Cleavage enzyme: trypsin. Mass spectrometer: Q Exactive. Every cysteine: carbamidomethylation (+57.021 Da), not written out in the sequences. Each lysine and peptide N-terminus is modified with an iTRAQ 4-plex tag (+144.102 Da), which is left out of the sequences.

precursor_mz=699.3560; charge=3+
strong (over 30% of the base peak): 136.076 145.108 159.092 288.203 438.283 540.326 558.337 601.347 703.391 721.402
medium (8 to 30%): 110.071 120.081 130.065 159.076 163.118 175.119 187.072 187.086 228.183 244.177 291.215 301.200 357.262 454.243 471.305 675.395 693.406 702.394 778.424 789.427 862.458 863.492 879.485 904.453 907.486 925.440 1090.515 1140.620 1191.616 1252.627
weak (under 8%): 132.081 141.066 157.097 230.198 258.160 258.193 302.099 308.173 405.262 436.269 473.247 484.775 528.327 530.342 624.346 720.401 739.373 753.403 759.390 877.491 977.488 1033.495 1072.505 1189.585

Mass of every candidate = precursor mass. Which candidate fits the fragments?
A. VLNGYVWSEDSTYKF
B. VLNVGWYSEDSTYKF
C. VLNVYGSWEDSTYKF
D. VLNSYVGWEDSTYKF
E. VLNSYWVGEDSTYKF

E: VLNSYWVGEDSTYKF. The matched b and y ions number 10 for A, 9 for B, 10 for C, 12 for D and 14 for E.

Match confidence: secure, 99%
What each peak is:
438.283 y2
601.347 y3
702.394 y4
789.427 y5
904.453 y6
1033.495 y7
1090.515 y8
1189.585 y9
244.177 b1
357.262 b2
471.305 b3
558.337 b4
721.402 b5
907.486 b6
1072.505 y8-H2O
540.326 b4-H2O
703.391 b5-H2O
530.342 a4
693.406 a5
879.485 a6
157.097 int. VG
159.076 int. GE-CO
187.072 int. GE
302.099 int. GED
436.269 int. YK
624.346 int. STYK
120.081 F immonium
136.076 Y immonium
159.092 W immonium
145.108 intact tag